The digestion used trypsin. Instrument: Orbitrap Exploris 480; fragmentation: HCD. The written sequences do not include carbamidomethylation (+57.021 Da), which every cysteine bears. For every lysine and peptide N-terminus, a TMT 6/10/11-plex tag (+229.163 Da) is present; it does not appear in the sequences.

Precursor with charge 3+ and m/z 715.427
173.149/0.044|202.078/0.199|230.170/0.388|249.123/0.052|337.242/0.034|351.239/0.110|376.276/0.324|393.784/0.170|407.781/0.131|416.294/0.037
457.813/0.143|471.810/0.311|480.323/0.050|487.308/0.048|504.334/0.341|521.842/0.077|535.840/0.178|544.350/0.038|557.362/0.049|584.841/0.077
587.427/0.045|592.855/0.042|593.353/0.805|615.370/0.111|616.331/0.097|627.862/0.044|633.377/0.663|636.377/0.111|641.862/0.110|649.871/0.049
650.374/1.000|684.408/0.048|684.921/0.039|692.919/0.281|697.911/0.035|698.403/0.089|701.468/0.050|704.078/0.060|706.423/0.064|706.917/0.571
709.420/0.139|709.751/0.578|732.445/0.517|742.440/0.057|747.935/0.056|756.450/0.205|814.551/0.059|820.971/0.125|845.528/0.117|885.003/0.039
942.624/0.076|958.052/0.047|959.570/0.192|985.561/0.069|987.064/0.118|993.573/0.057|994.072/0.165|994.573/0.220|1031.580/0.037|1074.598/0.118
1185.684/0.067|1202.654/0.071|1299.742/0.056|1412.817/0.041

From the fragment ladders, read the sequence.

In neutral form, the 3+ precursor at m/z 715.427 has a mass of 2143.259 Da.

We read the y series from the C-terminus, starting from water plus a proton (19.018):
y1 376.276: +357.258 = K(+229.16)
y2 504.334: +128.058 = Q
y3 633.377: +129.043 = E
y4 732.445: +99.068 = V
y5 845.528: +113.083 = L/I
y6 959.570: +114.042 = N
y7 1074.598: +115.028 = D
y8 1202.654: +128.056 = Q
Spacing between the final y ion and MH+: 941.61 = residues not identified by this step

b ladder, read from the N-terminal end, beginning with a proton (1.007):
b1 587.427: +586.420 = K(+229.16) with the terminal +229.16
b2 701.468: +114.041 = N
b3 814.551: +113.083 = L/I
b ion 1299.742: +485.191 = residues not identified by this step
b ion 1412.817: +113.075 = L/I

The complement of y 1202.654 lies 128.07 from b 814.551: Q

The matching peptide is KNLQQDNLVEQK; 2143.257 Da is its calculated mass. Telling L from I takes more than these masses.

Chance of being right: 99%
Peak labels: {"intact tag": 230.170, "b2^2": 351.239, "y1": 376.276, "b3^2": 407.781, "b4^2": 471.810, "y2-17": 487.308, "y2": 504.334, "b5^2": 535.840, "b6-17^2": 584.841, "b1": 587.427, "b6^2": 593.353, "y3-18": 615.370, "y3": 633.377, "b7-17^2": 641.862, "b7^2": 650.374, "b8-18^2": 697.911, "b8-17^2": 698.403, "b2": 701.468, "b8^2": 706.917, "prec-18^3": 709.420, "prec-17^3": 709.751, "y4": 732.445, "b9-17^2": 747.935, "b9^2": 756.450, "b3": 814.551, "b10^2": 820.971, "y5": 845.528, "b11^2": 885.003, "y6": 959.570, "y7": 1074.598, "y8": 1202.654, "b7": 1299.742, "b8": 1412.817}